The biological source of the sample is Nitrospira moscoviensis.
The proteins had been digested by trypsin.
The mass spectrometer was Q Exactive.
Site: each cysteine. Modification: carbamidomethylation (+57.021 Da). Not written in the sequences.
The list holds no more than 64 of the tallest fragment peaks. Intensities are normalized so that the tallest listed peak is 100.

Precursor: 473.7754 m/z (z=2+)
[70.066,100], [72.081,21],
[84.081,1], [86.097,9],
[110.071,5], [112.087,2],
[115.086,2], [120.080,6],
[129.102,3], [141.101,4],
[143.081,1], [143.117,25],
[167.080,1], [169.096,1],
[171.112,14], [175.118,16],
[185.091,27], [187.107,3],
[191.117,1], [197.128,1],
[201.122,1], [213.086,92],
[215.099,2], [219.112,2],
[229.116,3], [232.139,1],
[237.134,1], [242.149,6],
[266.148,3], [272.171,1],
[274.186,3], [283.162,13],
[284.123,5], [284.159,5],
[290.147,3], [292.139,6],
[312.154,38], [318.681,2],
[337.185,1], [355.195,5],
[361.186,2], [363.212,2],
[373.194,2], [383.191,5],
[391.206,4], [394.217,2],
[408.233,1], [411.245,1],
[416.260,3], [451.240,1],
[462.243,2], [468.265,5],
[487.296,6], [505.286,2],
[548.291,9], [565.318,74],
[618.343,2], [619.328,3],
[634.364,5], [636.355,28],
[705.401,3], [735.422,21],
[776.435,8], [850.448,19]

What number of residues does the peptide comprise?
10 residues in total.

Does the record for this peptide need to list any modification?
Negative.

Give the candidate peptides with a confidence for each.
AVAAFAAIGR - confident, 99%

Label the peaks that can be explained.
175.118 -> y1, 232.139 -> y2, 416.260 -> y4, 487.296 -> y5, 634.364 -> y6, 705.401 -> y7, 776.435 -> y8, 171.112 -> b2, 242.149 -> b3, 143.117 -> a2, 72.081 -> imm(V), 86.097 -> imm(L/I), 112.087 -> imm(R-NH3), 120.080 -> imm(F)

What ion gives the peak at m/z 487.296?
m/z 487.296 is labelled y5, which refers to the last 5 residues (AAIGR), charge 1+.

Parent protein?
2-amino-3-ketobutyrate coenzyme A ligase (kbl, A0A0K2GJ14), residues 381 to 390.